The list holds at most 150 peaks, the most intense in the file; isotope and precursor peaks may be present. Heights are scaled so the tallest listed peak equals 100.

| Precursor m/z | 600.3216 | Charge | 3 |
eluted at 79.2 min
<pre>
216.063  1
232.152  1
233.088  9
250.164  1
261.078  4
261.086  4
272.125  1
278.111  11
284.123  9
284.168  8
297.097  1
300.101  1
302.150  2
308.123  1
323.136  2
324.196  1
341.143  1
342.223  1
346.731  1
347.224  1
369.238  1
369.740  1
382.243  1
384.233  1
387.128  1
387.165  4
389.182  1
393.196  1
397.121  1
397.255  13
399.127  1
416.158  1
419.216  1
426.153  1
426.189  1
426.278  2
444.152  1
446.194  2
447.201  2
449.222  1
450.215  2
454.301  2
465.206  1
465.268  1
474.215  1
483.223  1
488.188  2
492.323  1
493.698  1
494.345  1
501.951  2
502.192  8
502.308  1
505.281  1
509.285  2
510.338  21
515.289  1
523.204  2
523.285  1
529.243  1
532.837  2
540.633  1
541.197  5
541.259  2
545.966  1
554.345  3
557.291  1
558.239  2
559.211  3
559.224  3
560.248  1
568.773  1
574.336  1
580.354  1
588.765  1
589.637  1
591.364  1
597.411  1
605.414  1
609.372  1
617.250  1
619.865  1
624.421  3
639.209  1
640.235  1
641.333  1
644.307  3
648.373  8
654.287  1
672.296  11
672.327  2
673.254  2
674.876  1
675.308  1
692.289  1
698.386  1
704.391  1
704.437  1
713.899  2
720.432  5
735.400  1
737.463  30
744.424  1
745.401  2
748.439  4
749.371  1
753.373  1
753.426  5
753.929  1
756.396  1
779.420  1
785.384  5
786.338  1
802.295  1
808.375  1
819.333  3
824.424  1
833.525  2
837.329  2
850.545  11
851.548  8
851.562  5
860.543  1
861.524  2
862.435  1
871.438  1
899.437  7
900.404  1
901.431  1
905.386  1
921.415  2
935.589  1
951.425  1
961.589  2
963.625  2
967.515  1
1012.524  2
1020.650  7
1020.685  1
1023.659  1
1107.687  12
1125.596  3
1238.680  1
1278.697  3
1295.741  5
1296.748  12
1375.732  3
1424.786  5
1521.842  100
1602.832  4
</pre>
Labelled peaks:
b2-NH3+ 261.086
b2+ 278.111
int PEG 284.123
y2+ 284.168
int NPE 341.143
y6++ 369.238
int MSGI 389.182
y3+ 397.255
int IINI 454.301
y4-H2O+ 492.323
int PEGMS 502.192
y9-NH3++ 502.308
y4+ 510.338
y15+++ 545.966
y10++ 554.345
int PEGMSG 559.211
y11++ 619.865
y12++ 648.373
y13-NH3++ 704.391
y6-NH3+ 720.432
y6+ 737.463
y7-NH3+ 833.525
y7+ 850.545
y7+ iso1 851.548
y8+ 963.625
y9+ 1020.650
y10+ 1107.687
y12-NH3+ 1278.697
y12+ 1295.741
y13+ 1424.786
y14+ 1521.842
Proposed sequence: YNPEGMSGIINIILHK
Confidence: 99%
Formula: C81H131N21O23S
Precursor error: -1.0 ppm
Explained intensity: 56%
Bonds covered: 13 of 15
Observed mass: 1797.943 Da
Residues the ladder does not order: N11-I12, H15-K16

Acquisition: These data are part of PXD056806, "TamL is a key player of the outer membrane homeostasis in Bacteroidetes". Species of origin: Flavobacterium johnsoniae. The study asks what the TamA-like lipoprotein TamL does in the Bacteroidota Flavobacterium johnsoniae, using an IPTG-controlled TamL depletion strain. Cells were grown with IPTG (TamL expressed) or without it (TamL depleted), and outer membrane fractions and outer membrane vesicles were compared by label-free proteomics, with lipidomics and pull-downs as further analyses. Sample conditions: medium: CYE medium. Proteins were digested with trypsin. Spectrometer: timsTOF Pro.